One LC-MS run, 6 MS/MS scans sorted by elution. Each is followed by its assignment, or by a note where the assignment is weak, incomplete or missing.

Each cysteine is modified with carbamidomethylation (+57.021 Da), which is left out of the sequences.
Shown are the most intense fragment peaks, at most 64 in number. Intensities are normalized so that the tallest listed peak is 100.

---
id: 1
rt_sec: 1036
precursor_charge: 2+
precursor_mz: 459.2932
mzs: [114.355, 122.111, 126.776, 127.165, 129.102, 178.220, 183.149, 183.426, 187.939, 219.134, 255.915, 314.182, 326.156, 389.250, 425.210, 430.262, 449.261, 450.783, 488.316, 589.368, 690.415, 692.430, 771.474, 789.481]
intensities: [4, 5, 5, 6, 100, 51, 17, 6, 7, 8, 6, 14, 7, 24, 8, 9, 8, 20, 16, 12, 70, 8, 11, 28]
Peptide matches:
1. KVTTVK[+114.0429]K	85%
2. KVTTVKK[+114.0429]	15%
The peaks do not settle the modification site.
Peak assignments, taking the likeliest candidate: 129.102 -> y1-H2O, 389.250 -> y2, 430.262 -> b4, 450.783 -> prec-NH3++, 488.316 -> y3, 589.368 -> y4, 690.415 -> y5, 771.474 -> b6, 789.481 -> y6

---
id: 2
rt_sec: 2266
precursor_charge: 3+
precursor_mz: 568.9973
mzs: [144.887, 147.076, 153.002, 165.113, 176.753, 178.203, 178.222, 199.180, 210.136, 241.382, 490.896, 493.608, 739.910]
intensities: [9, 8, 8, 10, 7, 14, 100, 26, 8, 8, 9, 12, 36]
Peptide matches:
1. LLPPKNPATK[+114.0429]QQKQ	25%
2. LLPPKNPATKQQK[+114.0429]Q	25%
3. LLPPK[+114.0429]NPATKQQKQ	10%
The peaks do not settle the modification site.
Peak assignments, taking the likeliest candidate: 147.076 -> y1, 199.180 -> a2, 493.608 -> y12+++, 739.910 -> y12++

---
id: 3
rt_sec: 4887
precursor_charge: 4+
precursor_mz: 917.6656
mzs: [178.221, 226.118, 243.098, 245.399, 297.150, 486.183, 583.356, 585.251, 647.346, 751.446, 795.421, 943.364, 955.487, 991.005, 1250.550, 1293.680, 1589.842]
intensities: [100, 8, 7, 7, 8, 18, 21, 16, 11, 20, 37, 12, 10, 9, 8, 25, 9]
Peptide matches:
1. [+42.0106]-AEQDVENDLLDYDEEEEPQAPQESTPAPPK[+114.0429]K	85%
Peak assignments: 226.118 -> internal PQ, 243.098 -> b2, 486.183 -> b4, 583.356 -> y4, 585.251 -> b5, 647.346 -> y11++, 751.446 -> y6, 795.421 -> y14++, 943.364 -> b8, 1293.680 -> y11, 1589.842 -> y14

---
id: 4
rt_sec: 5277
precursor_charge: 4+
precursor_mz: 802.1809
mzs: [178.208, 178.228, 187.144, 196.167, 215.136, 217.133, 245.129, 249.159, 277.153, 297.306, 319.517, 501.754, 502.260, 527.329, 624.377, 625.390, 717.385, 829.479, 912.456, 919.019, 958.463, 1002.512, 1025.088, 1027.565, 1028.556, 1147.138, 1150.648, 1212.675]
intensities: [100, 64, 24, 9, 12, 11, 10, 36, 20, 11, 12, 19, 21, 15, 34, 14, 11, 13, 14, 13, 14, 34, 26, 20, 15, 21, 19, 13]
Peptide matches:
1. YLILPVHSNIPMMDQK[+114.0429]AIFQQPPVGVR	60%
Peak assignments: 249.159 -> a2, 277.153 -> b2, 527.329 -> y5, 624.377 -> y6, 1027.565 -> y9, 1150.648 -> b10

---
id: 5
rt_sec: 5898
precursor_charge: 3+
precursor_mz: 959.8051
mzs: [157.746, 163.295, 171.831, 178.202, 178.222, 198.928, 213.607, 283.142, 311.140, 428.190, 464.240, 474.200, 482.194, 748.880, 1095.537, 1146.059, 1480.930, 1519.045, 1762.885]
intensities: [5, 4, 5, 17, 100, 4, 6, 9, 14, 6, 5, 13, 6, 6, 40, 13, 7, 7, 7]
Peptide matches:
1. YFYITPGICPSLSTMKAIVECAGGK[+114.0429]	40%
2. YFYITPGICPSLSTMK[+114.0429]AIVECAGGK	20%
The peaks do not settle the modification site.
Peak assignments, taking the likeliest candidate: 283.142 -> a2, 311.140 -> b2, 474.200 -> b3, 1095.537 -> y20++, 1146.059 -> y21++, 1762.885 -> y16

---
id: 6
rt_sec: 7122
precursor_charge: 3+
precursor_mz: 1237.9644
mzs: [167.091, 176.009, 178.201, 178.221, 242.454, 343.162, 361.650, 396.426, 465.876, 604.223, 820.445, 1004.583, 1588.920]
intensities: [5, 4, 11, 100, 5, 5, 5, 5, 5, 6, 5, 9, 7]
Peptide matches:
1. QDVYDLLK[+114.0429]TNLYQDDAVTGEAAGLALGLVM[+15.9949]LGSK	60%
Peak assignments: 343.162 -> b3, 604.223 -> b5-NH3, 820.445 -> y8, 1004.583 -> y10

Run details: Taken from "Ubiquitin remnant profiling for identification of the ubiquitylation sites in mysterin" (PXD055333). The sample derives from Homo sapiens. Experimental condition: strain: HEK293T; material: cells; genotype: mysterin wild type overexpression; extract: K-ε-GG ubiquitin remnant peptide enrichment. Protein cleavage by trypsin. Instrument and fragmentation method: Orbitrap Fusion Lumos, HCD.